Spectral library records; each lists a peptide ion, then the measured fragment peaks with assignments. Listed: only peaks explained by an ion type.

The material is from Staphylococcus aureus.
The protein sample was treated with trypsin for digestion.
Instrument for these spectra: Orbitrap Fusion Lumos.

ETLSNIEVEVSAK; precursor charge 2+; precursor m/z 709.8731
147.113 6 y1
200.139 5 y2-H2O
201.123 6 y2-NH3
202.082 7 int SN
203.102 12 a2
213.087 29 b2-H2O
218.149 6 y2
229.118 4 int EV
231.097 16 b2
243.134 3 int IE
297.155 3 int LSN-H2O
305.182 29 y3
315.166 7 int LSN
326.171 22 b3-H2O
357.177 3 int NIE
358.161 6 int EVE
404.251 24 y4
413.203 11 b4-H2O
444.209 5 int SNIE
471.245 3 int IEVE
515.282 5 y5-H2O
527.247 6 b5-H2O
528.233 4 b5-NH3
533.293 29 y5
632.362 38 y6
640.330 13 b6-H2O
743.393 17 y7-H2O
761.404 96 y7
874.487 52 y8
971.504 7 y9-NH3
988.529 50 y9
1057.551 5 y10-H2O
1058.538 13 y10-NH3
1075.561 100 y10
1188.643 31 y11
Posterior probability: 99%

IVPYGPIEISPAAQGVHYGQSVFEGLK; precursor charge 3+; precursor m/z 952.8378
136.075 2 immonium Y
147.112 3 y1
155.081 5 int GP
183.149 7 int PI-CO
185.164 12 a2
211.144 3 int PI
213.160 5 b2
233.128 26 int PY-CO
261.123 10 int PY
268.166 4 int GPI
317.219 9 y3
318.145 16 int PYG
340.187 8 int PIE
369.214 3 int ISPA
397.209 10 int GPIE
431.230 4 int YGPI
446.263 4 y4
453.271 3 int PIEI
528.284 6 int PYGPI
593.331 7 y5
657.328 11 int PYGPIE
779.434 4 y7
928.975 2 y18-H2O++
929.478 4 y18-H2O++ 13C
964.516 27 y9
1127.580 26 y10
1264.641 50 y11
1363.709 5 y12
1420.733 28 y13
1530.766 3 y14-H2O
1531.765 6 y14-NH3
1548.787 6 y14
1619.832 17 y15
1769.890 5 y17-H2O
1787.921 100 y17
1874.953 88 y18
1988.046 38 y19
2099.074 13 y20-H2O
2117.086 41 y20
2230.167 11 y21
2327.217 25 y22
2384.235 42 y23
2547.281 7 y24
2644.356 32 y25
Posterior probability: 99%

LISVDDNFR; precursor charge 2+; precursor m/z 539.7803
175.119 1 y1
199.180 28 a2
227.175 7 b2
296.197 2 b3-H2O
314.208 1 b3
322.187 1 y2
436.230 8 y3
551.257 9 y4
666.285 15 y5
765.351 9 y6
834.372 2 y7-H2O
835.362 2 y7-NH3
852.384 100 y7
965.468 8 y8
Posterior probability: 99%

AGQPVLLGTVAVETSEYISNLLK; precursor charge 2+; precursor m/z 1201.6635
169.133 33 int PV-CO
197.128 42 int PV
257.124 25 b3
260.196 7 y2
310.212 62 int PVL
315.167 9 int ISN
325.186 15 int QPV
354.178 10 b4
423.296 19 int PVLL
428.248 12 int ISNL
436.217 7 b5-NH3
438.269 9 int QPVL
453.243 27 b5
480.313 7 int PVLLG
538.331 9 a6
566.330 21 b6
574.357 37 y5
679.410 22 b7
687.441 16 y6
820.447 8 b9-NH3
850.498 33 y7
979.548 15 y8
1066.581 13 y9
1167.626 38 y10
1296.663 65 y11
1395.742 62 y12
1466.767 100 y13
1565.838 20 y14
1666.920 14 y15
1705.931 14 y16-H2O
1706.890 12 y16-NH3
1723.901 81 y16
1836.979 66 y17
1950.050 23 y18
Posterior probability: 99%